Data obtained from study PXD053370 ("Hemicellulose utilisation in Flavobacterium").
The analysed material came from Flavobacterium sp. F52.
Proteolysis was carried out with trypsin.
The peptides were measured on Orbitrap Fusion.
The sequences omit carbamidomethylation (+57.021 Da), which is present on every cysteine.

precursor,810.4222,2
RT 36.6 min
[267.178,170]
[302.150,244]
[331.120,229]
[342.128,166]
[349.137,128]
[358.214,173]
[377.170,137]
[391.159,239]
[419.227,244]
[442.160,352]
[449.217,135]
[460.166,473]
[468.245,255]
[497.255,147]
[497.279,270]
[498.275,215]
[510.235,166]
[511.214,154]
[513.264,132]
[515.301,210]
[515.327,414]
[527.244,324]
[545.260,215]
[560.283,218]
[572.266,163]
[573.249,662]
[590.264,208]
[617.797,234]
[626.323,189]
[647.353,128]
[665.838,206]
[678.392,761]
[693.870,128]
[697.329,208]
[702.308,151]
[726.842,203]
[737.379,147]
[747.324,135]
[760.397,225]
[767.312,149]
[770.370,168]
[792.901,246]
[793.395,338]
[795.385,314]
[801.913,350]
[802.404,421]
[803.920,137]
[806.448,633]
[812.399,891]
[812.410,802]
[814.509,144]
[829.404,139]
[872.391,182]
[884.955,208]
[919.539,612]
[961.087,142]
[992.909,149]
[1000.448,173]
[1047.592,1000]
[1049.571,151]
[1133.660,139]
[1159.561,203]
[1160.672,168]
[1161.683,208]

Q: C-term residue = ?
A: That is arginine (R).

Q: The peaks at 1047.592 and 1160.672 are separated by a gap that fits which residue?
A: The two peaks differ by 113.080; this matches leucine or isoleucine (L/I), residue mass 113.084.

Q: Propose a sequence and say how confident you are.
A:
- ESDQIQLQYNLIR (confidence 99%)

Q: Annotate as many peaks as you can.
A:
1047.592: y8
678.392: y5
573.249: b5
806.448: y6
919.539: y7
460.166: b4
515.327: y4
442.160: b4-H2O
801.913: precursor-NH3^2
1161.683: y9 iso1
1160.672: y9
737.379: y12-NH3^2
693.870: y11-NH3^2